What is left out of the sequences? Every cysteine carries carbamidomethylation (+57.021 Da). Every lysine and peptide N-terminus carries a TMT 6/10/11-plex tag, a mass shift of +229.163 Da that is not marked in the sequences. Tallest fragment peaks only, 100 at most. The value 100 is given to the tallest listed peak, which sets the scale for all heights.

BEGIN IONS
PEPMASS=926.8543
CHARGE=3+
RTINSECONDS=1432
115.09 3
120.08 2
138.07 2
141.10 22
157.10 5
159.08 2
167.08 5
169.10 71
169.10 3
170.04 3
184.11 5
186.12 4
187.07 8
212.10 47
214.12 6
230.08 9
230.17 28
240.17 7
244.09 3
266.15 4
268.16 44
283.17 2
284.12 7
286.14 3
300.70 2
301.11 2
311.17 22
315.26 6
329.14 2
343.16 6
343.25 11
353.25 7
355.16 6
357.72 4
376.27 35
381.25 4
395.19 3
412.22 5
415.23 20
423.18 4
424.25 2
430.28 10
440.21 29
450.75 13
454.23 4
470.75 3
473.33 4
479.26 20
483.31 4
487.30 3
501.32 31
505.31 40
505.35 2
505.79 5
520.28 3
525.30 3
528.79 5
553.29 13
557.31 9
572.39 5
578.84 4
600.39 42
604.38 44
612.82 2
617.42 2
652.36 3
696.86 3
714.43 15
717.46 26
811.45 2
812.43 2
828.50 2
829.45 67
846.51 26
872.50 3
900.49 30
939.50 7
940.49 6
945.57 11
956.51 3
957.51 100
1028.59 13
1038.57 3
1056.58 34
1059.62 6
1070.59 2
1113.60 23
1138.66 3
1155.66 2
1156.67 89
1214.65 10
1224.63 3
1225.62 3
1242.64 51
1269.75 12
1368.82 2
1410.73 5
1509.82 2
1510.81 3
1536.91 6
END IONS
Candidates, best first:
#1 ISAVNDAGVGEPAVIPNVEIVEK [99%]
Modifications: only the fixed ones; Formula: C118[13C]8H210N28[15N]2O39; Error: -6.1 ppm; Measured neutral mass: 2777.541 Da
Ion assignments:
* 141.10 = internal PA-CO
* 157.10 = internal GV
* 159.08 = internal SA
* 169.10 = internal PA
* 184.11 = internal PN-CO
* 186.12 = internal VN-CO
* 187.07 = internal DA
* 212.10 = internal PN
* 214.12 = internal VN
* 230.08 = internal ND
* 230.17 = whole tag
* 244.09 = internal DAG
* 268.16 = internal PAV
* 284.12 = internal GEP
* 286.14 = internal VGE
* 301.11 = internal NDA
* 311.17 = internal PNV
* 315.26 = a1
* 329.14 = internal VND
* 343.16 = internal NVE
* 343.25 = b1
* 355.16 = internal GEPA
* 376.27 = y1
* 381.25 = internal PAVI
* 424.25 = internal VIPN
* 430.28 = b2
* 440.21 = internal PNVE
* 473.33 = a3
* 483.31 = b3-H2O
* 487.30 = y2-H2O
* 501.32 = b3
* 505.31 = y2
* 553.29 = internal PNVEI
* 572.39 = a4
* 578.84 = y8(2+)
* 600.39 = b4
* 604.38 = y3
* 652.36 = internal PNVEIV
* 714.43 = b5
* 717.46 = y4
* 811.45 = b6-H2O
* 812.43 = b6-NH3
* 828.50 = y5-H2O
* 829.45 = b6
* 846.51 = y5
* 872.50 = a7
* 900.49 = b7
* 939.50 = b8-H2O
* 940.49 = b8-NH3
* 945.57 = y6
* 957.51 = b8
* 1028.59 = a9
* 1038.57 = b9-H2O
* 1056.58 = b9
* 1059.62 = y7
* 1113.60 = b10
* 1138.66 = y8-H2O
* 1156.67 = y8
* 1214.65 = a11
* 1224.63 = b11-H2O
* 1225.62 = b11-NH3
* 1242.64 = b11
* 1269.75 = y9
* 1368.82 = y10
* 1410.73 = b13
* 1536.91 = y12

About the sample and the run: The enzyme used for digestion was trypsin. The fragmentation method was HCD.